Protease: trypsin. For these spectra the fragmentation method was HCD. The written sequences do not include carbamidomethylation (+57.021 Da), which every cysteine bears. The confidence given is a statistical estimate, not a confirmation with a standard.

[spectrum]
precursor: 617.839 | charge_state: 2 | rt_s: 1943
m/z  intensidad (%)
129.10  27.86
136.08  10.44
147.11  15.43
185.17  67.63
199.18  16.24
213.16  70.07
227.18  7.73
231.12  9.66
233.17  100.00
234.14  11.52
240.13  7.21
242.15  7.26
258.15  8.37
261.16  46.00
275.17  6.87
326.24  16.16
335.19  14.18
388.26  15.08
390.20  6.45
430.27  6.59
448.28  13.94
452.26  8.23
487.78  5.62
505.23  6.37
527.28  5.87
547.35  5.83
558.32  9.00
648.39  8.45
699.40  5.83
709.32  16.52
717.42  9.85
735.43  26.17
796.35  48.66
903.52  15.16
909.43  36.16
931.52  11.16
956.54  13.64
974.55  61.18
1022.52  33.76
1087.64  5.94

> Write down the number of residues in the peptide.
The peptide is 11 residues long.

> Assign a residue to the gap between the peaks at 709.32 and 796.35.
The gap equals 87.03 and corresponds to serine (S), which has a residue mass of 87.03.

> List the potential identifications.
{"LVILSGFDENK": "near certain"}

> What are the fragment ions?
m/z 129.10: y1-H2O
m/z 147.11: y1
m/z 185.17: a2
m/z 199.18: int IL-CO
m/z 213.16: b2
m/z 227.18: int IL
m/z 240.13: int LSG-H2O
m/z 258.15: int LSG
m/z 261.16: y2
m/z 326.24: b3
m/z 390.20: y3
m/z 505.23: y4
m/z 709.32: y6
m/z 796.35: y7
m/z 909.43: y8
m/z 1022.52: y9

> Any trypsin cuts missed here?
None present.